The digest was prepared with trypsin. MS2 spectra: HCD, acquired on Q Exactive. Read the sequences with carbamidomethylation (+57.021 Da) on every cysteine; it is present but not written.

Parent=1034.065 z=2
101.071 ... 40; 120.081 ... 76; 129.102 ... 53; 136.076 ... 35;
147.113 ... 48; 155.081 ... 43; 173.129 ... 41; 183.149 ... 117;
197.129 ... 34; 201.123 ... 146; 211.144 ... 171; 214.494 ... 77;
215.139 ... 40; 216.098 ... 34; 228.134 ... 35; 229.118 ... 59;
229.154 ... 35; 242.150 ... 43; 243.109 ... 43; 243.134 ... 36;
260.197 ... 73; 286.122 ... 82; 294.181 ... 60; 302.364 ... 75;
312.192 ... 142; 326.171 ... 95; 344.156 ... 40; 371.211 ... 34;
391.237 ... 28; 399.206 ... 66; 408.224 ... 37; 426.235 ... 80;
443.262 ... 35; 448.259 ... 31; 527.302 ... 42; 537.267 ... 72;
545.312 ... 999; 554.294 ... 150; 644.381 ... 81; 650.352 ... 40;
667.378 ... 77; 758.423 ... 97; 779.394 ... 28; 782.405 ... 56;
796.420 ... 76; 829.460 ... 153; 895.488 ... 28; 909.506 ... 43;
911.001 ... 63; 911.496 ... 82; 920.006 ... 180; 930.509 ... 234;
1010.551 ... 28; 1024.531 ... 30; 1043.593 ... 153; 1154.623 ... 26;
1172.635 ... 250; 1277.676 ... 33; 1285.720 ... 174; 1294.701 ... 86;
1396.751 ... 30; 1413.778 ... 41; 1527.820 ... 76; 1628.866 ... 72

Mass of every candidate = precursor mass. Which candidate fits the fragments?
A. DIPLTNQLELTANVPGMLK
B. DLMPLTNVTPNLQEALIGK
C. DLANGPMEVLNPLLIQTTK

A

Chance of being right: 0.99
Fragment annotation: imm. Q (101.07) | y1-H2O (129.10) | y1 (147.11) | int. PG (155.08) | int. IP-CO (183.15) | int. VP (197.13) | a2 (201.12) | int. IP (211.14) | int. LT (215.14) | int. TN (216.10) | b2 (229.12) | int. QL (242.15) | int. NQ (243.11) | int. LE (243.13) | y2 (260.20) | int. PGM (286.12) | int. PLT-H2O (294.18) | int. PLT (312.19) | b3 (326.17) | int. TNQ (344.16) | y3 (391.24) | int. PGML (399.21) | int. PLTN (426.24) | y4 (448.26) | y5 (545.31) | int. PLTNQ (554.29) | y6 (644.38) | int. PLTNQL (667.38) | y7 (758.42) | b7 (782.41) | y8 (829.46) | b8 (895.49) | y17-H2O^2 (911.00) | y17-NH3^2 (911.50) | y17^2 (920.01) | y9 (930.51) | b9 (1024.53) | y10 (1043.59) | y11-H2O (1154.62) | y11 (1172.64) | y12 (1285.72) | y13-NH3 (1396.75) | y13 (1413.78) | y14 (1527.82) | y15 (1628.87)